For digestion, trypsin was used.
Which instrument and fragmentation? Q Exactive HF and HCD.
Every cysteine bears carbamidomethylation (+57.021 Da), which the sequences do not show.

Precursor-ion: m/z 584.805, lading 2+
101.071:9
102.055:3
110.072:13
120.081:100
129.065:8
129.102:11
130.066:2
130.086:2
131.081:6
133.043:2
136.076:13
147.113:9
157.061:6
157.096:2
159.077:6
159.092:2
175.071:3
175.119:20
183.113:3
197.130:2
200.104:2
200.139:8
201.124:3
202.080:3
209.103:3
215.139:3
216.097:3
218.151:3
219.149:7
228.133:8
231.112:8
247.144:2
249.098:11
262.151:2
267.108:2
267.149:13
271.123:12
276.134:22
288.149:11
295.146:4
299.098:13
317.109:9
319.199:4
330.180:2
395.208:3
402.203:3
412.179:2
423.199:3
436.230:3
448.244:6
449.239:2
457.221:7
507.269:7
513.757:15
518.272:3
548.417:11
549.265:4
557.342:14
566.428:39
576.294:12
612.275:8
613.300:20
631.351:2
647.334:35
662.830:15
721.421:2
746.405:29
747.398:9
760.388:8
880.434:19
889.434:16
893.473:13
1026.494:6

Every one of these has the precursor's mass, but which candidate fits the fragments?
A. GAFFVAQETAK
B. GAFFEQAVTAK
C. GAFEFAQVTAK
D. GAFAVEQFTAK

Best fit: A
Matched b and y ions per candidate: 11 for A, 8 for B, 6 for C and 6 for D.

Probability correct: 99%
Identified fragments: 101.071 -> a2, 102.055 -> imm E, 120.081 -> imm F, 129.065 -> b2, 129.102 -> y1-H2O, 130.086 -> y1-NH3, 147.113 -> y1, 200.139 -> y2-H2O, 201.124 -> y2-NH3, 218.151 -> y2, 276.134 -> b3, 319.199 -> y3, 395.208 -> a4, 423.199 -> b4, 448.244 -> y4, 576.294 -> y5, 647.334 -> y6, 746.405 -> y7, 893.473 -> y8